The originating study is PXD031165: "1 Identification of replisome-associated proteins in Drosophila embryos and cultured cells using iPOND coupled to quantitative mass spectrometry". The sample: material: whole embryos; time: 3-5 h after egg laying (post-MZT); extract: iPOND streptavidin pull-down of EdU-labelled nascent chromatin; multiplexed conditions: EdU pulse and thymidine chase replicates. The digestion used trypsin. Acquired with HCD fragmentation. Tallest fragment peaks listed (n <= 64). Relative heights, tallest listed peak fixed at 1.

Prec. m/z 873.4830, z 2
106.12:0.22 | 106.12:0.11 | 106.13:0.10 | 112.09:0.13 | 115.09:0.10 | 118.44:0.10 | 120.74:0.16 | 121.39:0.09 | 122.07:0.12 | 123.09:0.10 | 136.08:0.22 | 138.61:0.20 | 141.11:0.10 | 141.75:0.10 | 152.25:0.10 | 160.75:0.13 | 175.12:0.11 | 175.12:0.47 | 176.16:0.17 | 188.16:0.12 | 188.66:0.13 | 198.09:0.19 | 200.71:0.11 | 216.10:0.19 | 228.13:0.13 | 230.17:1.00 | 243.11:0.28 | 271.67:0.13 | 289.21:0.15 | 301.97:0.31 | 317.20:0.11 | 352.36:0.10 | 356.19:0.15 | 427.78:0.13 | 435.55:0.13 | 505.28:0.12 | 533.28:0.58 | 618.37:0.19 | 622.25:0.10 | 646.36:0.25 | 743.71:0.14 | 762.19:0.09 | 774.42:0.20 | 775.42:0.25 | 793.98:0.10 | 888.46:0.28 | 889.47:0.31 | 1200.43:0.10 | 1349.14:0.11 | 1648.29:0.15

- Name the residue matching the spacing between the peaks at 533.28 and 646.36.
  Difference 113.08, in line with leucine or isoleucine (L/I) (residue mass 113.08).

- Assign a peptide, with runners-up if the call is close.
  [TMT6plex]-SSELQNIILTNER
ID confidence: near certain

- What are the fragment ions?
  - cleaved tag, 230.17
- b(3), 533.28
- y(1), 175.12
- b(6) 13C, 889.47
- b(6), 888.46
- b(4), 646.36
- b(5), 774.42
- a(4), 618.37
- a(1), 289.21
- LQN internal, 356.19
- imm(R-17), 112.09
- a(3), 505.28
- b(1), 317.20

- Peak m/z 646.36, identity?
  Assignment for m/z 646.36: b(4), i.e. the first 4 residues (SSEL), charge 1+.

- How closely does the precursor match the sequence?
  m/z calculated: 873.4834. Resulting error: -0.4 ppm.

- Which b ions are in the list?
  b1, b3, b4, b5 and b6.

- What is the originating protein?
  Kinesin heavy chain (Khc, P17210), residues 783 to 795.